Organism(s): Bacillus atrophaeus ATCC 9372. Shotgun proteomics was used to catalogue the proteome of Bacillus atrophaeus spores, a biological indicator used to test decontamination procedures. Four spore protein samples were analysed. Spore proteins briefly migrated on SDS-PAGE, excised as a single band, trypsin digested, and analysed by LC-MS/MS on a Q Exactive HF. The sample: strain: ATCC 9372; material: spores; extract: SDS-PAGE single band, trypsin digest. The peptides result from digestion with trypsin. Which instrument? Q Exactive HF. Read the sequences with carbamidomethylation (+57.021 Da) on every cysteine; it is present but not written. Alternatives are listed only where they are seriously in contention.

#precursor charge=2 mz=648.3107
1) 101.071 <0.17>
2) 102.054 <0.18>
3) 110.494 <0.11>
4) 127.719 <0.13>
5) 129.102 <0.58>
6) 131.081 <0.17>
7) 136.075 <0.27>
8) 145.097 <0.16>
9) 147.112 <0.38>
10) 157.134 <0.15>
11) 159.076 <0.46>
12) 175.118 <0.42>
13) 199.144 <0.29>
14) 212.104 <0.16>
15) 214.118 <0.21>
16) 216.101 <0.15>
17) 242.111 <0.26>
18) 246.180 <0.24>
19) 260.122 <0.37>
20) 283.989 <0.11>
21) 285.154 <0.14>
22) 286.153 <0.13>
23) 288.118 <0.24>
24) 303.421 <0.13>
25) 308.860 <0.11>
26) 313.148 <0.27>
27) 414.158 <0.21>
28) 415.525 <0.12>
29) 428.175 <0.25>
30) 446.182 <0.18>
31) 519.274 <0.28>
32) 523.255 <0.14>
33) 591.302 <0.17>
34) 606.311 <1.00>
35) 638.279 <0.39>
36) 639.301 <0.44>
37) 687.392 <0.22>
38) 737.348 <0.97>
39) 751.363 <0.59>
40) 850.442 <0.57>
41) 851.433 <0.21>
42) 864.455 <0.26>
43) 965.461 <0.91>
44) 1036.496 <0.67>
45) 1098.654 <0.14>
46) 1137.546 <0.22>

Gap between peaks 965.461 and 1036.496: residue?
Subtraction gives 71.035, which matches the residue mass of alanine (A) (71.037).

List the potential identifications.
TGTADLMSGSEVK (0.99)

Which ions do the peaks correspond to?
y1 = 147.112 | y2 = 246.180 | y5 = 519.274 | y6 = 606.311 | y7 = 737.348 | y8 = 850.442 | y9 = 965.461 | y10 = 1036.496 | y11 = 1137.546 | b2 = 159.076 | b3 = 260.122 | b5 = 446.182 | y1-18 = 129.102 | b3-18 = 242.111 | b4-18 = 313.148 | b5-18 = 428.175 | a2 = 131.081 | parent-18(2+) = 639.301 | internal-TAD = 288.118 | immonium E = 102.054

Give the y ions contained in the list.
y1, y2, y5, y6, y7, y8, y9, y10 and y11.

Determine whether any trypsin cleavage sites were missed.
None present.

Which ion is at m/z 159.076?
That's b2 at m/z 159.076, in other words the first 2 residues (TG), charge 1+.